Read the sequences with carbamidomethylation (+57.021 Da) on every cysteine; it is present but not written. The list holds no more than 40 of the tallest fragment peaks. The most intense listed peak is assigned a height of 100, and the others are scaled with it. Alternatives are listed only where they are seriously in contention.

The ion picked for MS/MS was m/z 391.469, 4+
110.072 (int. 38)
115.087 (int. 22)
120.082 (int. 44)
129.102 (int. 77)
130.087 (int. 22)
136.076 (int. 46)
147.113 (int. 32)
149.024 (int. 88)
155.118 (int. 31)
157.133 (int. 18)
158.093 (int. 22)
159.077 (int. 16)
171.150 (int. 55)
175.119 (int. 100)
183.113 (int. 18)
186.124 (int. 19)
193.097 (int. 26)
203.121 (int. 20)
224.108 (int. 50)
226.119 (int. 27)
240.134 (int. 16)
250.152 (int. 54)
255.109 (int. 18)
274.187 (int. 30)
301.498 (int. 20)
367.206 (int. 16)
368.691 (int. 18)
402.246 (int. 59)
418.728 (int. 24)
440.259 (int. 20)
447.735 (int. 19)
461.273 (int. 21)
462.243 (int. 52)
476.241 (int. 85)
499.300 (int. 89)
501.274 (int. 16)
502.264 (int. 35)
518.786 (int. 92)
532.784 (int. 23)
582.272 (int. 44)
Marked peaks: y1-NH3 at 158.093; y1 at 175.119; internal APG at 226.119; y4++ at 250.152; b2-NH3 at 255.109; y2 at 274.187; y3 at 402.246; b9++ at 447.735; b10++ at 476.241; y4 at 499.300; b11++ at 532.784
Top hit: DRAPGRPSGGLPQVR (confidence 90%)
Modified residues: none; Molecular formula: C65H111N25O20; Bond coverage: 6 of 14; Observed mass: 1561.847 Da

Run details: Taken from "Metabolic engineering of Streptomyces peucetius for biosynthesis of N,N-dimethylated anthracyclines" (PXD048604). Sampled organism(s): Streptomyces peucetius subsp. caesius. enzyme=trypsin. Instrument: Q Exactive HF; fragmentation: HCD.